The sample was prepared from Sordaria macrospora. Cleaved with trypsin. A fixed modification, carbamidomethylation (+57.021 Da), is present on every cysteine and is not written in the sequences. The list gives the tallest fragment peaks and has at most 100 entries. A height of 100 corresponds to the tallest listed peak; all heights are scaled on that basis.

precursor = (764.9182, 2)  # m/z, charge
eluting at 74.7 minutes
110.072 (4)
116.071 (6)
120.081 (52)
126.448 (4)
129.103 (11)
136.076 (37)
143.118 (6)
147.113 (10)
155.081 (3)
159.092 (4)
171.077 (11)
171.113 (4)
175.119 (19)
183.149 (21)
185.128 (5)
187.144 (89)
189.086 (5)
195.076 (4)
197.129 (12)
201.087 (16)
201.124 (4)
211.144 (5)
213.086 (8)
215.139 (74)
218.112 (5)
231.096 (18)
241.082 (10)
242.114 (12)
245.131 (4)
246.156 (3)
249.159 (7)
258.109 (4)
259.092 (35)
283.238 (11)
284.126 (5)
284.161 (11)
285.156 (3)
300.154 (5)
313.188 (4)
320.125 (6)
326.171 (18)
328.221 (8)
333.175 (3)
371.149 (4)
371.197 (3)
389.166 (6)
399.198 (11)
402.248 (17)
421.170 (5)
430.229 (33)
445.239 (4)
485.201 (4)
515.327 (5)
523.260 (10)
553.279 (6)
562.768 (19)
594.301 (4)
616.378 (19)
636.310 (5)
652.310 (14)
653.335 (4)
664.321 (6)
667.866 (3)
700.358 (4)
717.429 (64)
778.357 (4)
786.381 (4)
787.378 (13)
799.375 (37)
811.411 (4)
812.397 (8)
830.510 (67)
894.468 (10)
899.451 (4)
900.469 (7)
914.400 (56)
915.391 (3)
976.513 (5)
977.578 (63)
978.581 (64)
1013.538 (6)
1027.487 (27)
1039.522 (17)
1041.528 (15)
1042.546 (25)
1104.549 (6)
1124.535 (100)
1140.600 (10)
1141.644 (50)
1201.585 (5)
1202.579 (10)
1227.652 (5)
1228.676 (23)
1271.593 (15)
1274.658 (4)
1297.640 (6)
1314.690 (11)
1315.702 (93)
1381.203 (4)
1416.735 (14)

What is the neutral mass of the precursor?
With 1.00728 as the proton mass, (m/z − 1.00728) × 2 = 1527.822 Da.

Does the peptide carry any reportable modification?
No modification to report.

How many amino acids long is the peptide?
The peptide is 14 residues long.

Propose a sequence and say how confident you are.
{"ITSSYFITTLGGLR": 0.90}

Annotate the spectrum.
120.081 = imm F, 136.076 = imm Y, 175.119 = y1, 187.144 = a2, 197.129 = b2-H2O, 215.139 = b2, 284.161 = b3-H2O, 371.197 = b4-H2O, 402.248 = y4, 485.201 = internal SSYF, 515.327 = y5, 616.378 = y6, 717.429 = y7, 830.510 = y8, 977.578 = y9, 978.581 = y9 iso1, 1314.690 = y12
Another precursor seems to contribute: TLLYGGIFAYPADK (2+), giving 147.113 = y1, 328.221 = b3, 333.175 = y3, 430.229 = y4, 1201.585 = y11